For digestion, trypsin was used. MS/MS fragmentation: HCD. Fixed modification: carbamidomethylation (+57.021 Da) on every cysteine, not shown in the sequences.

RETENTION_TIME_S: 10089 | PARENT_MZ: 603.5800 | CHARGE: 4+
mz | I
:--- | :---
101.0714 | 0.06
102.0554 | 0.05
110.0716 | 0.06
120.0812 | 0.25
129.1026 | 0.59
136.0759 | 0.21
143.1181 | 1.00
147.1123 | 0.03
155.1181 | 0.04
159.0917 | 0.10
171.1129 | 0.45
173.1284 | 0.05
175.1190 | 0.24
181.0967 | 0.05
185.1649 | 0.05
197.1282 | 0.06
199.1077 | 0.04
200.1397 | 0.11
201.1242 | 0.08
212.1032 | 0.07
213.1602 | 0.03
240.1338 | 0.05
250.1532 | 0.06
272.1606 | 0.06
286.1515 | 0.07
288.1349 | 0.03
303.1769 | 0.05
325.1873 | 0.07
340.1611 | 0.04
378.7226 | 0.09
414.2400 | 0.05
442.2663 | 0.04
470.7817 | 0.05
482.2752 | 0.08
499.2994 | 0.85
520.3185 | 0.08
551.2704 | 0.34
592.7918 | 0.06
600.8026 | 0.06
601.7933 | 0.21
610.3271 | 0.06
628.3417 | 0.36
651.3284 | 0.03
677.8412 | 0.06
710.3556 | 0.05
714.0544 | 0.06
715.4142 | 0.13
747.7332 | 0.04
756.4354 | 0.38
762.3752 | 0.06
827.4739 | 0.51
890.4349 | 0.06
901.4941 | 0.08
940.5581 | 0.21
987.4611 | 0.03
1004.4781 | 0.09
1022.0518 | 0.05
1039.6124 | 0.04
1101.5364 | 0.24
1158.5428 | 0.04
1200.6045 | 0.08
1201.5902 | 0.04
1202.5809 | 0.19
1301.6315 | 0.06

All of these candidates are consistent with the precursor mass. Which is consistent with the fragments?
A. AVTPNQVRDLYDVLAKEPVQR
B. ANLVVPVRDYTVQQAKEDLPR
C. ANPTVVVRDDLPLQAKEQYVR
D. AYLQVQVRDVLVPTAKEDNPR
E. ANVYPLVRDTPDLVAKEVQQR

A, that is, AVTPNQVRDLYDVLAKEPVQR.

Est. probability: 99%
Marked peaks:
| m/z | ion |
|---|---|
| 101.0714 | imm Q |
| 102.0554 | imm E |
| 136.0759 | imm Y |
| 143.1181 | a(2) |
| 171.1129 | b(2) |
| 173.1284 | VT-CO internal |
| 175.1190 | y(1) |
| 181.0967 | TP-H2O internal |
| 185.1649 | VL-CO internal |
| 197.1282 | PV internal |
| 199.1077 | TP internal |
| 200.1397 | AK internal |
| 201.1242 | VT internal |
| 212.1032 | PN internal |
| 213.1602 | VL internal |
| 250.1532 | y(4)²⁺ |
| 272.1606 | b(3) |
| 286.1515 | y(2)-NH3 |
| 303.1769 | y(2) |
| 325.1873 | PVQ internal |
| 340.1611 | PNQ internal |
| 378.7226 | y(6)²⁺ |
| 414.2400 | y(7)²⁺ |
| 442.2663 | LAKE internal |
| 470.7817 | y(8)²⁺ |
| 482.2752 | y(4)-NH3 |
| 499.2994 | y(4) |
| 520.3185 | y(9)²⁺ |
| 610.3271 | y(5)-H2O |
| 628.3417 | y(5) |
| 677.8412 | b(12)-H2O²⁺ |
| 710.3556 | PNQVRD internal |
| 714.0544 | y(18)³⁺ |
| 747.7332 | y(19)³⁺ |
| 756.4354 | y(6) |
| 827.4739 | y(7) |
| 940.5581 | y(8) |
| 1022.0518 | y(17)²⁺ |